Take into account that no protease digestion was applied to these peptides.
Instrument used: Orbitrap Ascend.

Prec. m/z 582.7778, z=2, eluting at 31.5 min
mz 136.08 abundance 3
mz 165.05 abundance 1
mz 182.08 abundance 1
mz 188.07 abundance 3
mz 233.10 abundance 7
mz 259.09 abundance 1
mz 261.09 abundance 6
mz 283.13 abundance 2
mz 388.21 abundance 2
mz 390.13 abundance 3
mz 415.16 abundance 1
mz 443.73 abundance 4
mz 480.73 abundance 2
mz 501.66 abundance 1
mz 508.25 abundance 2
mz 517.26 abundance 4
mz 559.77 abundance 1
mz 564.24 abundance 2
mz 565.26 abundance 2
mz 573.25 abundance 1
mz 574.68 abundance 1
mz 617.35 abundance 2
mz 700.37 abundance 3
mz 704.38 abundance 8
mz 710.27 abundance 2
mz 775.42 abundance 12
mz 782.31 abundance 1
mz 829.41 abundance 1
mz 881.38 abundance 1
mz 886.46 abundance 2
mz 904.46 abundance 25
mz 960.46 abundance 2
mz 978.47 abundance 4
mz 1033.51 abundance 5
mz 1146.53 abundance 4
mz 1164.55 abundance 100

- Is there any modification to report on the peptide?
  None.

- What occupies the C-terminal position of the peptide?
  W (tryptophan).

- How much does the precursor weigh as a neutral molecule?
  The calculation (m/z − 1.00728) × 2 returns 1163.541 Da.

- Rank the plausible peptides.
  1. MEEASQRKW	99%

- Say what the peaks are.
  [(1164.55, "prec"), (904.46, "y7"), (775.42, "y6"), (704.38, "y5"), (233.10, "a2"), (261.09, "b2"), (1033.51, "y8"), (443.73, "y7-H2O 2+"), (517.26, "y8 2+"), (390.13, "b3"), (960.46, "b8"), (508.25, "y8-H2O 2+"), (480.73, "b8 2+"), (617.35, "y4"), (388.21, "y6 2+"), (886.46, "y7-H2O")]

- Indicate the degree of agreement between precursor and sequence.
  Against the calculated m/z of 582.7769, the error is +1.5 ppm.

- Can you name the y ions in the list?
  y4, y5, y6, y7 and y8.

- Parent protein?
  Cyclin-dependent kinase inhibitor 1B (CDKN1B, P46527), residues 52 to 60.

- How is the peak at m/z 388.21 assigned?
  Ion: y6 2+. m/z: 388.21. Corresponds to the last 6 residues (ASQRKW), charge 2+.